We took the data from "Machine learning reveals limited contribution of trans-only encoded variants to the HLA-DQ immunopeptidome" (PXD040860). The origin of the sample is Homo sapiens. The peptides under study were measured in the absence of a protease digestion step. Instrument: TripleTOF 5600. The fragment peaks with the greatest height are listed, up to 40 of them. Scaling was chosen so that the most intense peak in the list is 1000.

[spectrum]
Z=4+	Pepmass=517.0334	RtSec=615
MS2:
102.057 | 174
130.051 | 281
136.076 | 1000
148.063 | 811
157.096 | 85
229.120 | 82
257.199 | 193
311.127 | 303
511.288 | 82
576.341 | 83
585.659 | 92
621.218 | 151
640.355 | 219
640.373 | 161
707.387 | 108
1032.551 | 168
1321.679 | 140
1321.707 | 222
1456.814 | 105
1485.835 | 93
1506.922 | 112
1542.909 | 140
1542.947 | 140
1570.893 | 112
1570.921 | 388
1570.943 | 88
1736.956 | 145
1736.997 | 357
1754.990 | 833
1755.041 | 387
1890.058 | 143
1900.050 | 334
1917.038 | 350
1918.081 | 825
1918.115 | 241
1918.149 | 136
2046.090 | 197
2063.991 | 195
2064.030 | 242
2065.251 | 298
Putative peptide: EKRNSKM[+15.9949]LQKVVLPSYE
Reliability: 0.90
Modifications: oxidation on M7
Formula: C90H153N25O28S
Mass error: +0.4 ppm
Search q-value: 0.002
Precursor neutral mass: 2064.104 Da
Annotated peaks:
102.057,a(1)
130.051,y(1)-H2O
136.076,Y immonium
148.063,y(1)
311.127,y(2)
511.288,b(4)-NH3
585.659,b(15)+++
707.387,y(6)
1506.922,b(13)-CH4SO
1542.947,a(13)
1570.921,b(13)
1736.997,b(15)-H2O
1754.990,b(15)
1900.050,b(16)-H2O
1918.081,b(16)